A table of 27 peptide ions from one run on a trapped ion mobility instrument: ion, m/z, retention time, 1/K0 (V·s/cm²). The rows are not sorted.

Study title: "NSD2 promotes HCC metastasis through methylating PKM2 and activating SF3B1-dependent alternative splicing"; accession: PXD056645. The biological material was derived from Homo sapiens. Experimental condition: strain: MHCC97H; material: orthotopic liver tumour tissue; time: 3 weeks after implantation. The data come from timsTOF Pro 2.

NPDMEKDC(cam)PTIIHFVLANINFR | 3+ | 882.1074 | 57.4 min | 0.985
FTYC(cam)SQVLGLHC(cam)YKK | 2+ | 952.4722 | 30.4 min | 1.200
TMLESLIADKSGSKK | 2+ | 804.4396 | 30.7 min | 1.101
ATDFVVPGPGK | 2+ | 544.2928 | 28.7 min | 0.857
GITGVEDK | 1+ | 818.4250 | 11.5 min | 1.308
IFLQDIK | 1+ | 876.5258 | 34.7 min | 1.319
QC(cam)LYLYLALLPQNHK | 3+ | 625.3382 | 53.6 min | 0.905
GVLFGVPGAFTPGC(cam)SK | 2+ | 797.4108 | 50.3 min | 1.045
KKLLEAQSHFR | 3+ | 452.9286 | 10.6 min | 0.825
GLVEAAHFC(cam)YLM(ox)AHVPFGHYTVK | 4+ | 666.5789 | 49.4 min | 0.927
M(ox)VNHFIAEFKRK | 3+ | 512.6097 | 20.8 min | 0.790
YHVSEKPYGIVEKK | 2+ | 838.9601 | 15.2 min | 1.099
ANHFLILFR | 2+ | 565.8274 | 44.8 min | 0.912
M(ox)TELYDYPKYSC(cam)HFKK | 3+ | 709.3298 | 22.5 min | 0.943
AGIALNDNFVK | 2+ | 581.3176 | 35.4 min | 0.904
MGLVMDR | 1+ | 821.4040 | 24.8 min | 1.321
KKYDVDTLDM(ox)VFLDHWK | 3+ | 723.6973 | 47.1 min | 0.953
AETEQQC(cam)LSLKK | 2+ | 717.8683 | 14.8 min | 0.994
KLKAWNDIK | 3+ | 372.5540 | 15.4 min | 0.770
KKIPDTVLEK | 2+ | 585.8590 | 15.1 min | 0.923
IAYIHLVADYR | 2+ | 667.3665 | 37.4 min | 1.002
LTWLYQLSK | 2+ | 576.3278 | 47.6 min | 0.890
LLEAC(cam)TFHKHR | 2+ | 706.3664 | 12.5 min | 1.045
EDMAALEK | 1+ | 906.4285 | 16.8 min | 1.319
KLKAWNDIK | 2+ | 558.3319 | 15.3 min | 0.917
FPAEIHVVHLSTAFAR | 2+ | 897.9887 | 40.0 min | 1.183
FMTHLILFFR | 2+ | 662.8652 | 53.5 min | 0.977